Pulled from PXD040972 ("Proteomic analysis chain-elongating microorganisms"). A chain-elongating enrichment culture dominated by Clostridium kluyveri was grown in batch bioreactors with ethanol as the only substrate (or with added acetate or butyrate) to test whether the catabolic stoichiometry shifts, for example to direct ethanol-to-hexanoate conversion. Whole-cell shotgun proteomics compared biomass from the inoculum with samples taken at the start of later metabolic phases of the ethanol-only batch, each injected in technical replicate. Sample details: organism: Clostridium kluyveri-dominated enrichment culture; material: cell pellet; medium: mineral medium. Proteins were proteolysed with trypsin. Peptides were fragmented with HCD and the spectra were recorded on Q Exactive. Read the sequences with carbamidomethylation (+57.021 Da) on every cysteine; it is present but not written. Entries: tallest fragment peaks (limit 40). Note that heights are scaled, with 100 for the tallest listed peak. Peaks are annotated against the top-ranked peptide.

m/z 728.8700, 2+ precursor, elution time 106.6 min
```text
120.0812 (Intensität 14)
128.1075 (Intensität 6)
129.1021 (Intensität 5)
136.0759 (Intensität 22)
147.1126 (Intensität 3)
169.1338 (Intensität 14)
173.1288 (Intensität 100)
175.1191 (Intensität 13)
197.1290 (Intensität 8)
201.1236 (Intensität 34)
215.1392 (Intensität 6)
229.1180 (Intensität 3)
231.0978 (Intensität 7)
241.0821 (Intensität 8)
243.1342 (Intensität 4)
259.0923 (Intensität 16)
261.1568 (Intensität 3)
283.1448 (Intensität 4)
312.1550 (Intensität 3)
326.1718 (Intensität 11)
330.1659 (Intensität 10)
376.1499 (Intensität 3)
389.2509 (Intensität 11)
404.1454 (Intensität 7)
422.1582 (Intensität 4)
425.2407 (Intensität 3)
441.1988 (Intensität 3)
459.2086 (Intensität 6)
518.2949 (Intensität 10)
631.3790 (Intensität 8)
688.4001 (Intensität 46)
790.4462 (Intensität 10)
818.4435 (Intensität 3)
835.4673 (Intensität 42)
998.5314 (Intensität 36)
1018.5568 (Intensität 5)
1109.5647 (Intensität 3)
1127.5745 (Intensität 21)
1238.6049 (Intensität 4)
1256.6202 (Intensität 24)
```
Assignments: [(120.0812, "immonium F"), (136.0759, "immonium Y"), (173.1288, "a2"), (175.1191, "y1"), (197.1290, "int TL-H2O"), (201.1236, "b2"), (215.1392, "int TL"), (231.0978, "int ET"), (241.0821, "int EE-H2O"), (243.1342, "int IE"), (259.0923, "int EE"), (312.1550, "b3-H2O"), (330.1659, "b3"), (389.2509, "y3"), (404.1454, "int EEY-H2O"), (422.1582, "int EEY"), (441.1988, "b4-H2O"), (459.2086, "b4"), (518.2949, "y4"), (631.3790, "y5"), (688.4001, "y6"), (818.4435, "y7-NH3"), (835.4673, "y7"), (998.5314, "y8"), (1109.5647, "y9-H2O"), (1127.5745, "y9"), (1238.6049, "y10-H2O"), (1256.6202, "y10")]
Candidates, best first:
1) SIEEYFGLETLR	0.99
Mods: none; Error: +0.6 ppm; Share of listed intensity explained: 87%; Backbone bonds with an ion: 9 of 11; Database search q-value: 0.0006